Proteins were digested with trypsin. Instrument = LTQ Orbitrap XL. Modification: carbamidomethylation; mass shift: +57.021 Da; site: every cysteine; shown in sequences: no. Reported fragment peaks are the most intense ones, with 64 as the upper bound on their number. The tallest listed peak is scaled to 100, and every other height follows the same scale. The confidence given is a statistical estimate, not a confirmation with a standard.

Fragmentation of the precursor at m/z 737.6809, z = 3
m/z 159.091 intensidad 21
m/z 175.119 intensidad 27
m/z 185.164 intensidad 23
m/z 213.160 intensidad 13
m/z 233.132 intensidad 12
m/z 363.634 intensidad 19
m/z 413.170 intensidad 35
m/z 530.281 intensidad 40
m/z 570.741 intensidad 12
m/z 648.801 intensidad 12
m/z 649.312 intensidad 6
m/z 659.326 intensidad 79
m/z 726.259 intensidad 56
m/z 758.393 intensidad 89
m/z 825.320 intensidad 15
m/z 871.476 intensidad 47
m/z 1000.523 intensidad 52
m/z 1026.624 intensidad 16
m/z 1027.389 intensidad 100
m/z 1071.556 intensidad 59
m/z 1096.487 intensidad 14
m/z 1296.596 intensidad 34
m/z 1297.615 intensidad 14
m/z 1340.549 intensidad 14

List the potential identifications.
HNACNEVSDIAELVEFAHR 99%

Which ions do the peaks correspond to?
y_1 175.119
internal-LV-CO 185.164
internal-LV 213.160
b_6++ 363.634
b_7++ 413.170
y_4 530.281
b_10++ 570.741
y_5 659.326
b_6 726.259
y_6 758.393
b_7 825.320
y_7 871.476
y_8 1000.523
b_9 1027.389
y_9 1071.556
b_12 1340.549

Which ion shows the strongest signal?
m/z 1027.389, ion b_9, the first 9 residues (HNACNEVSD), charge 1+.

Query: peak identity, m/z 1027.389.
For m/z 1027.389, the assignment is b_9: the first 9 residues (HNACNEVSD), charge 1+.

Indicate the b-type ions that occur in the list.
b6, b7, b9, b10 and b12.

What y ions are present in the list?
y1, y4, y5, y6, y7, y8 and y9.